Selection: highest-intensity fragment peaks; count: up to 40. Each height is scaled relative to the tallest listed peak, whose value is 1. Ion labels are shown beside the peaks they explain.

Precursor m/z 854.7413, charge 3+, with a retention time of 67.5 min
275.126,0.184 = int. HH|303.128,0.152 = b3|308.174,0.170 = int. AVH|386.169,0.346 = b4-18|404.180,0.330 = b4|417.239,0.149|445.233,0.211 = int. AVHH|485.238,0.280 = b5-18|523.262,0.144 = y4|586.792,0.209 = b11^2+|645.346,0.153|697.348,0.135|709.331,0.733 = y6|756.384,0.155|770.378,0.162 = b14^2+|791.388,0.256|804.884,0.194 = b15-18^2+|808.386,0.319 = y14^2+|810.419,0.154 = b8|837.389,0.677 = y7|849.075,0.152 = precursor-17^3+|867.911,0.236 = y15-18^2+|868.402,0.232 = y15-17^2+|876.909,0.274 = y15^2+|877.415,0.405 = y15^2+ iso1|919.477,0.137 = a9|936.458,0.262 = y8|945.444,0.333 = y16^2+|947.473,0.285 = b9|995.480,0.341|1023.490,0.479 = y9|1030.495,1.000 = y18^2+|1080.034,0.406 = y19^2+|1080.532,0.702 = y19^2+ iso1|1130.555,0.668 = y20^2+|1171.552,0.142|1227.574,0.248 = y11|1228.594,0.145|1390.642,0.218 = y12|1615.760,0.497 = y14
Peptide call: SSQTVAVHHPQYGFSVQGEYQGR
Reliability: very high, 99%
Elemental formula: C112H164N34O36 | Theoretical neutral mass: 2561.2047 Da | Explained intensity: 88%

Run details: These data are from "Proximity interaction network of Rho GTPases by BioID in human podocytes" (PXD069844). The sample originates from Homo sapiens. Sample details: material: immortalized podocytes, streptavidin pulldown; treatment: BioID bait Rac1; genotype: nucleotide-free mutant. Proteins were cut into peptides with trypsin. Instrument used: Orbitrap Fusion.